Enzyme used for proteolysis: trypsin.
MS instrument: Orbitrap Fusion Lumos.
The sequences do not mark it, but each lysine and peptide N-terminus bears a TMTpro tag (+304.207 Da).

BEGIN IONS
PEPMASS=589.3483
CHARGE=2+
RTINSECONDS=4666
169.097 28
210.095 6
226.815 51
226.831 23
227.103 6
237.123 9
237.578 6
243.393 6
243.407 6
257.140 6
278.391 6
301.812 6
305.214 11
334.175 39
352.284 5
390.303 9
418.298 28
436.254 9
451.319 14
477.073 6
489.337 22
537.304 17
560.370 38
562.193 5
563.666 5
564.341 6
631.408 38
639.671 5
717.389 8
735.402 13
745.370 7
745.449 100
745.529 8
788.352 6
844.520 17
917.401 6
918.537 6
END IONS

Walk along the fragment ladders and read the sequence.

Precursor: m/z 589.3483; charge: 2+; neutral mass: 1176.682 Da.

b ladder, starting at 1.007 for a proton, read from the N-terminus:
b1 418.298: +417.291 = L/I with the terminal +304.21
b2 489.337: +71.039 = A
b3 560.370: +71.033 = A
b4 631.408: +71.038 = A
b5 745.449: +114.041 = N
b6 844.520: +99.071 = V
Delta mass, final b ion to full peptide (MH+ minus water): 315.16 = a stretch of undetermined residues

Result: LAAANV[315.16], incomplete where a mass is shown. L is written for L/I.

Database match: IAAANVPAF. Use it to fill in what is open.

315.16: PAF, 315.158 by calculation
Total: 1176.683 Da calculated, 1176.682 Da from the precursor.

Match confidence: high
Peak labels: 169.097 [PA internal], 237.123 [y2], 305.214 [intact tag], 334.175 [y3], 390.303 [a1], 418.298 [b1], 489.337 [b2], 560.370 [b3], 631.408 [b4], 745.449 [b5], 844.520 [b6]